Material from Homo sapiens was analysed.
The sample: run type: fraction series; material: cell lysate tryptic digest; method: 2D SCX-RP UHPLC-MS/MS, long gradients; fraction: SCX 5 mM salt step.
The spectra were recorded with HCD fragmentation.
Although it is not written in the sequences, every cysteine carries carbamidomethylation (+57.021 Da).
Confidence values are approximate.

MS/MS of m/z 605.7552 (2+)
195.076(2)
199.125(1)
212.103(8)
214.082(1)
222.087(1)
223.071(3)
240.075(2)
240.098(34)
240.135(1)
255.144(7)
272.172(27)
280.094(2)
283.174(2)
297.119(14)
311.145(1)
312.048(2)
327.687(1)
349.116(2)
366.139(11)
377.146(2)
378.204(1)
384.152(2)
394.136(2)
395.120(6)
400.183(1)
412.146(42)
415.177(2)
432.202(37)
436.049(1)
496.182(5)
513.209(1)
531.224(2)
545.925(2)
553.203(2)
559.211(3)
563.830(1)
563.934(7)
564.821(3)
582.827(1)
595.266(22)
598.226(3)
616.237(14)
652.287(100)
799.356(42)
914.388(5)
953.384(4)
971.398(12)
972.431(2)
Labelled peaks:
* 212.103 = a2
* 222.087 = b2-H2O
* 223.071 = b2-NH3
* 240.098 = b2
* 255.144 = y2-NH3
* 272.172 = y2
* 280.094 = b3-NH3
* 297.119 = b3
* 377.146 = internal GDFG
* 384.152 = a4
* 394.136 = b4-H2O
* 395.120 = b4-NH3
* 400.183 = y6++
* 412.146 = b4
* 415.177 = y3-NH3
* 432.202 = y3
* 531.224 = a5
* 559.211 = b5
* 595.266 = y4
* 598.226 = b6-H2O
* 616.237 = b6
* 652.287 = y5
* 799.356 = y6
* 914.388 = y7
* 971.398 = y8
Leading candidate: (pyro)-QQGDFGYCPR (prob. 99%)
PTMs: cyclisation to pyroglutamate on the N-terminus
Elemental formula: C52H71N15O17S
Intensity explained: 87%
Source protein: Casein kinase II subunit beta (CSNK2B, P67870)
Organism: Homo sapiens